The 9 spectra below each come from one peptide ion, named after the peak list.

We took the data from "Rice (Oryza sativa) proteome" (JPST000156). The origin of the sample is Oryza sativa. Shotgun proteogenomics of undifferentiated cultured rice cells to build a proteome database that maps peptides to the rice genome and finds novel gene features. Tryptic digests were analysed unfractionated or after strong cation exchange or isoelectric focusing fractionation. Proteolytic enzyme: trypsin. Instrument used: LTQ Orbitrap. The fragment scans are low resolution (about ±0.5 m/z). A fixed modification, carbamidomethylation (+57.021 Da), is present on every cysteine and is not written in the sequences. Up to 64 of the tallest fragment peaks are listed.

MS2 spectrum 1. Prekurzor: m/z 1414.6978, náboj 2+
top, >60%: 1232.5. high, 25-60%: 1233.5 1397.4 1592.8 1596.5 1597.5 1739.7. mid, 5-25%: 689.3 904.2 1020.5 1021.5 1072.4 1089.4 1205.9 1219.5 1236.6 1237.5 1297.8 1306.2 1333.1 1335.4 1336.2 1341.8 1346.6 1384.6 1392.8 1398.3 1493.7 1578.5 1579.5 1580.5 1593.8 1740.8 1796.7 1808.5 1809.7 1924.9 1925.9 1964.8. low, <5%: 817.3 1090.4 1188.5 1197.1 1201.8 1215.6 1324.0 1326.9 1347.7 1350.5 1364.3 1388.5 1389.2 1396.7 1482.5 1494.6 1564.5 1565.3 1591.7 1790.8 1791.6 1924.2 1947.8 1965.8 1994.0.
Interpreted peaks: [(817.3, "y8"), (904.2, "y9"), (1020.5, "b9"), (1021.5, "b9 13C"), (1072.4, "y11-NH3"), (1089.4, "y11"), (1090.4, "y11 13C"), (1215.6, "b11-NH3"), (1219.5, "y12-NH3"), (1232.5, "b11"), (1233.5, "b11 13C"), (1236.6, "y12"), (1237.5, "y12 13C"), (1335.4, "y13"), (1341.8, "b25^2"), (1346.6, "b12"), (1347.7, "b12 13C"), (1364.3, "y25^2"), (1482.5, "y14"), (1493.7, "b13"), (1494.6, "b13 13C"), (1579.5, "y15-NH3"), (1580.5, "y15-NH3 13C"), (1592.8, "b14"), (1593.8, "b14 13C"), (1596.5, "y15"), (1597.5, "y15 13C"), (1739.7, "b15"), (1740.8, "b15 13C"), (1790.8, "y17-H2O"), (1791.6, "y17-H2O 13C"), (1796.7, "b16"), (1808.5, "y17"), (1809.7, "y17 13C"), (1924.9, "b17"), (1925.9, "b17 13C"), (1947.8, "y18-NH3"), (1964.8, "y18"), (1965.8, "y18 13C"), (1994.0, "b18-H2O")]
Peptide call: TGPYGQIFRPDNFVFGQSGAGNNWAK
Match confidence: very high, 99%
Close rivals: -

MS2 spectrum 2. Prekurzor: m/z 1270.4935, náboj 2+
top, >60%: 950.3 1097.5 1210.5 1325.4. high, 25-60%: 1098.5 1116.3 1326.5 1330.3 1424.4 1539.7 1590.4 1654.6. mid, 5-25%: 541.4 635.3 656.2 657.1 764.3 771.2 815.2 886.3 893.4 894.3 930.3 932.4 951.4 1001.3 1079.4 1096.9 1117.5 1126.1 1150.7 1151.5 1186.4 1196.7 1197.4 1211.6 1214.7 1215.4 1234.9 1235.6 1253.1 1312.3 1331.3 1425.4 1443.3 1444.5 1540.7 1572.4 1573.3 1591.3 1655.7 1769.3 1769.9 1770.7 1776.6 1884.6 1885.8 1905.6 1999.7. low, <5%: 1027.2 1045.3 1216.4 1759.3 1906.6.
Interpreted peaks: [(541.4, "b6"), (635.3, "y5"), (656.2, "b7"), (764.3, "y6"), (771.2, "b8"), (886.3, "b9"), (893.4, "y7"), (932.4, "y8-H2O"), (950.3, "y8"), (951.4, "y8 13C"), (1001.3, "b10"), (1079.4, "y9-H2O"), (1097.5, "y9"), (1098.5, "y9 13C"), (1116.3, "b11"), (1117.5, "b11 13C"), (1150.7, "y20^2"), (1186.4, "y21^2"), (1197.4, "b12-H2O"), (1210.5, "y10"), (1211.6, "y10 13C"), (1215.4, "b12"), (1216.4, "b12 13C"), (1234.9, "y22^2"), (1312.3, "b13-H2O"), (1325.4, "y11"), (1326.5, "y11 13C"), (1330.3, "b13"), (1331.3, "b13 13C"), (1424.4, "y12"), (1443.3, "b14"), (1539.7, "y13"), (1540.7, "y13 13C"), (1572.4, "b15-H2O"), (1573.3, "b15-H2O 13C"), (1590.4, "b15"), (1591.3, "b15 13C"), (1654.6, "y14"), (1655.7, "y14 13C"), (1776.6, "b17"), (1884.6, "y16"), (1885.8, "y16 13C"), (1905.6, "b18"), (1906.6, "b18 13C"), (1999.7, "y17")]
Peptide call: APAADDDDDDDVDLFGEETEEEK
Match confidence: very high, 99%
Close rivals: -

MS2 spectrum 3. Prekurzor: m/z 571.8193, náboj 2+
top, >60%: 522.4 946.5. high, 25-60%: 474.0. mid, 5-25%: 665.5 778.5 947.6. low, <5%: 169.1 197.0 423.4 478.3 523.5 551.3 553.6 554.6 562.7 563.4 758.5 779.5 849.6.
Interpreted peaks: [(169.1, "a2"), (197.0, "b2"), (423.4, "y3"), (474.0, "y8^2"), (478.3, "b5"), (522.4, "y9^2"), (551.3, "y4"), (665.5, "y5"), (778.5, "y6"), (779.5, "y6 13C"), (946.5, "y8"), (947.6, "y8 13C")]
Peptide call: VPPALNQFTR
Match confidence: very high, 99%
Close rivals: -

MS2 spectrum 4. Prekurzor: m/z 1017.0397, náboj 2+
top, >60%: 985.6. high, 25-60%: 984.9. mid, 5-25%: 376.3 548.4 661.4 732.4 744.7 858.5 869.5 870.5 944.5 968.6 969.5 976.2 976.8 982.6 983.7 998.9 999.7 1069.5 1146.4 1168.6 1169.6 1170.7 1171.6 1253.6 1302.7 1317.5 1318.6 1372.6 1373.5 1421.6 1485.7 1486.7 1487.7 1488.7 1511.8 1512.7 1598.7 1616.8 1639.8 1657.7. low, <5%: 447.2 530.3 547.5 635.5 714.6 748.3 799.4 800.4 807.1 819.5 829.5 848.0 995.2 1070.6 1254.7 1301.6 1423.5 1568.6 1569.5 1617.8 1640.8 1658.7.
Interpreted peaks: [(376.3, "y3"), (447.2, "y4"), (530.3, "y5-H2O"), (548.4, "y5"), (661.4, "y6"), (732.4, "y7"), (858.5, "y16^2"), (869.5, "y8"), (870.5, "y8 13C"), (968.6, "y9"), (969.5, "y9 13C"), (1069.5, "y10"), (1070.6, "y10 13C"), (1170.7, "y11"), (1171.6, "y11 13C"), (1301.6, "b12"), (1317.5, "y12"), (1318.6, "y12 13C"), (1372.6, "b13"), (1373.5, "b13 13C"), (1485.7, "b14"), (1486.7, "b14 13C"), (1487.7, "y14"), (1488.7, "y14 13C"), (1598.7, "y15-H2O"), (1616.8, "y15"), (1617.8, "y15 13C"), (1639.8, "b16-H2O"), (1640.8, "b16-H2O 13C"), (1657.7, "b16"), (1658.7, "b16 13C")]
Peptide call: FGIVEGLM(+15.99)TTVHAITATQK
Match confidence: very high, 99%
Close rivals: -

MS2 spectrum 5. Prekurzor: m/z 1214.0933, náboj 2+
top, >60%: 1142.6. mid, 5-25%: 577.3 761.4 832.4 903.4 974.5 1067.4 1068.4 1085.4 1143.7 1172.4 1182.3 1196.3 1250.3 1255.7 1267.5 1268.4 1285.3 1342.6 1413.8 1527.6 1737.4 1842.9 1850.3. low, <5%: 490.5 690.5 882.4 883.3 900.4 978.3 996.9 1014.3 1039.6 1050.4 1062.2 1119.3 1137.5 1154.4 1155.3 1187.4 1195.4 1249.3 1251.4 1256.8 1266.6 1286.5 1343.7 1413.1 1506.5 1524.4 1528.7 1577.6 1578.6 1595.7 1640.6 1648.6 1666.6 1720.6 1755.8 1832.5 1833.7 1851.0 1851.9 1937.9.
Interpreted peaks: [(577.3, "y5"), (690.5, "y6"), (761.4, "y7"), (832.4, "y8"), (882.4, "b8-H2O"), (900.4, "b8"), (903.4, "y9"), (974.5, "y10"), (1014.3, "b9"), (1067.4, "b10-H2O"), (1085.4, "b10"), (1142.6, "y12"), (1143.7, "y12 13C"), (1154.4, "b11-H2O"), (1155.3, "b11-NH3"), (1172.4, "b11"), (1255.7, "y13"), (1256.8, "y13 13C"), (1267.5, "b12-H2O"), (1268.4, "b12-H2O 13C"), (1285.3, "b12"), (1286.5, "b12 13C"), (1342.6, "y14"), (1343.7, "y14 13C"), (1413.8, "y15"), (1527.6, "y16"), (1528.7, "y16 13C"), (1577.6, "b16-H2O"), (1578.6, "b16-H2O 13C"), (1595.7, "b16"), (1666.6, "b17"), (1755.8, "y18"), (1842.9, "y19"), (1851.0, "b19"), (1851.9, "b19 13C")]
Peptide call: ENLDLSDLNASLPAAAAALSAEDR
Match confidence: very high, 99%
Close rivals: -

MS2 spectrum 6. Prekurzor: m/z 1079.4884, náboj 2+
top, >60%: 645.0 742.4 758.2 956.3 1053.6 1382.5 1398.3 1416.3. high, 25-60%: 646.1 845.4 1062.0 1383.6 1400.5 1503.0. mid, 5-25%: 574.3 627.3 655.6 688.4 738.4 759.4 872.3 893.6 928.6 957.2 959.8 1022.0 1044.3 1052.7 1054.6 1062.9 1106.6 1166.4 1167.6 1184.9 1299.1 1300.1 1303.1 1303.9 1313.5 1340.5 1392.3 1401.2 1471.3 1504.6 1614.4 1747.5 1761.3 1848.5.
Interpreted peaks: [(574.3, "b5"), (645.0, "b6"), (646.1, "b6 13C"), (742.4, "y6"), (758.2, "b7"), (845.4, "b8"), (956.3, "y8"), (957.2, "y8 13C"), (1166.4, "y10-H2O"), (1313.5, "y11"), (1400.5, "y12"), (1416.3, "b13"), (1848.5, "b17")]
Peptide call: (-17.03)-QAFDEAISELDTLSEESYK
Match confidence: very high, 99%
Close rivals: -

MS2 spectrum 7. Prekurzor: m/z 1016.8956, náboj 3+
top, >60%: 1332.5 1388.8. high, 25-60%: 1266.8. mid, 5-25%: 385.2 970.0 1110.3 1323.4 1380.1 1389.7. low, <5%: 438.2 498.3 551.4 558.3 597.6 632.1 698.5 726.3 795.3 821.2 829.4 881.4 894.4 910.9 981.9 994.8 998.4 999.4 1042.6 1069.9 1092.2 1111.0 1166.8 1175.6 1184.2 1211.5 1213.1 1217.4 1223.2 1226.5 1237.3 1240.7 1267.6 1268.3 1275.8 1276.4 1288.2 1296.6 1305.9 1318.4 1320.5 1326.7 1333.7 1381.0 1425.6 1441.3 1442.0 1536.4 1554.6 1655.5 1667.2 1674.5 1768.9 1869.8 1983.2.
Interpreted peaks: [(385.2, "y3"), (498.3, "y4"), (698.5, "y6"), (829.4, "y7"), (970.0, "y19^2"), (1042.6, "y10"), (1110.3, "b22^2"), (1226.5, "b24^2"), (1240.7, "y24^2"), (1332.5, "b26^2"), (1380.1, "b27-H2O^2"), (1388.8, "b27^2")]
Peptide call: VQDLLLLDVTPLSQGLETAGGVMTVLIPR
Match confidence: high, 90%
Close rivals: -

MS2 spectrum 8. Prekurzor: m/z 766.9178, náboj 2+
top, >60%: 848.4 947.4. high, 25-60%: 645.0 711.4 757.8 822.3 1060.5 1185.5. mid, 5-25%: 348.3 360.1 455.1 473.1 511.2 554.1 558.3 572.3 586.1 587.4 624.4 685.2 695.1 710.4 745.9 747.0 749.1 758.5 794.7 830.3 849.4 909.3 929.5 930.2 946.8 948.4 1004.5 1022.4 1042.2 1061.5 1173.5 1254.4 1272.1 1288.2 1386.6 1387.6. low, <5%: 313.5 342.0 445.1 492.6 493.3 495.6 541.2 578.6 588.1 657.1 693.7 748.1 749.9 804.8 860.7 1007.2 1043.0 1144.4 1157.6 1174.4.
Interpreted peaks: [(342.0, "b3-H2O"), (348.3, "y3"), (360.1, "b3"), (445.1, "a4"), (455.1, "b4-H2O"), (473.1, "b4"), (493.3, "y4-H2O"), (511.2, "y4"), (558.3, "a5"), (586.1, "b5"), (587.4, "y10^2"), (624.4, "y5"), (645.0, "y11^2"), (685.2, "b6"), (710.4, "y12^2"), (711.4, "y6"), (757.8, "p-H2O^2"), (822.3, "b7"), (830.3, "y7-H2O"), (848.4, "y7"), (849.4, "y7 13C"), (909.3, "b8"), (929.5, "y8-H2O"), (930.2, "y8-NH3"), (947.4, "y8"), (948.4, "y8 13C"), (1004.5, "b9-H2O"), (1022.4, "b9"), (1060.5, "y9"), (1061.5, "y9 13C"), (1157.6, "a10"), (1173.5, "y10"), (1174.4, "y10 13C"), (1185.5, "b10"), (1386.6, "b12")]
Peptide call: LMDLIVHSLYSNK
Match confidence: very high, 99%
Close rivals: -

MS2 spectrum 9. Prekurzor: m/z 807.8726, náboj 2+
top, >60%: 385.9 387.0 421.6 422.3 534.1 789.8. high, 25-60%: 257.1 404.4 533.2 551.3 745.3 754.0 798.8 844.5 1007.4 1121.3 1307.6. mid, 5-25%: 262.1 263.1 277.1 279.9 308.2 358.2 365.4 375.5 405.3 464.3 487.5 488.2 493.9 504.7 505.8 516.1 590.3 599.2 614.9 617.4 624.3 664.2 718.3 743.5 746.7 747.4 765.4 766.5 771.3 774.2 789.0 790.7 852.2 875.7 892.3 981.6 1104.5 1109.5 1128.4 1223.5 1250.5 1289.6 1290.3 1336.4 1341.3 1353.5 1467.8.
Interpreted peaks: [(262.1, "y2"), (279.9, "a2"), (308.2, "b2"), (358.2, "y3-NH3"), (488.2, "y4"), (493.9, "b4"), (599.2, "y5-H2O"), (617.4, "y5"), (745.3, "y6"), (771.3, "b6"), (798.8, "p-H2O^2"), (844.5, "y7"), (852.2, "b7-H2O"), (1007.4, "y8"), (1104.5, "y9-NH3"), (1109.5, "b9-H2O"), (1121.3, "y9"), (1223.5, "b10-NH3"), (1250.5, "y10"), (1289.6, "y11-H2O"), (1307.6, "y11"), (1336.4, "b11-NH3"), (1353.5, "b11")]
Peptide call: CFGENYVQELIDK
Match confidence: very high, 99%
Close rivals: -